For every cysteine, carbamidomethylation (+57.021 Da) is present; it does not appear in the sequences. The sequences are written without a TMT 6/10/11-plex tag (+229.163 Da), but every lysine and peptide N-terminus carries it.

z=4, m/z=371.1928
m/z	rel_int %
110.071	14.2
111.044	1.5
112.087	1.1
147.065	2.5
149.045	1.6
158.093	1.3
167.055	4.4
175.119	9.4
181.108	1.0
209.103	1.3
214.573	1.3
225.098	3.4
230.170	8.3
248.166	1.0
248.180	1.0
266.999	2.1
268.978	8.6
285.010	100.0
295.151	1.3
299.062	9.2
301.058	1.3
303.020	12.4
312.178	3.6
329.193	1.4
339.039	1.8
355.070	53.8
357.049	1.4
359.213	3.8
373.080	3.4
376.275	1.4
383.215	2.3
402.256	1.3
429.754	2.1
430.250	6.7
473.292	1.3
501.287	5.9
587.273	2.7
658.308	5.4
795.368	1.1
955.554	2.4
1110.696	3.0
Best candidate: EAAVSHAGSMHR (confidence 0.99)
Monoisotopic mass: 1480.7408 Da; Mass error: +0.9 ppm; Explained intensity: 23%; Bond coverage: 8 of 11; Source protein: Nck-associated protein 1 (NCKAP1, Q9Y2A7); Taxon: Homo sapiens; Neutral mass: 1480.742 Da; Stretches of unproven order: V4-S5, G8-M10
Assigned peaks: 110.071 -> Imm-H | 112.087 -> Imm-R-NH3 | 158.093 -> y1-NH3 | 175.119 -> y1 | 230.170 -> tag ion | 295.151 -> y2-NH3 | 312.178 -> y2 | 359.213 -> b1 | 402.256 -> a2 | 430.250 -> b2 | 473.292 -> a3 | 501.287 -> b3 | 587.273 -> y5 | 658.308 -> y6 | 795.368 -> y7

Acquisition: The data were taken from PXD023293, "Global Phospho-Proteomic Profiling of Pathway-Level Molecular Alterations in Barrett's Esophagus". Taxonomy: Homo sapiens. Sample conditions: material: esophageal biopsy; multiplexed: Barrett's esophagus, paired adjacent normal and non-Barrett's control biopsies. Digested with trypsin. Source instrument: Q Exactive HF-X. Charge deconvolution was applied to those fragments whose charge was readable.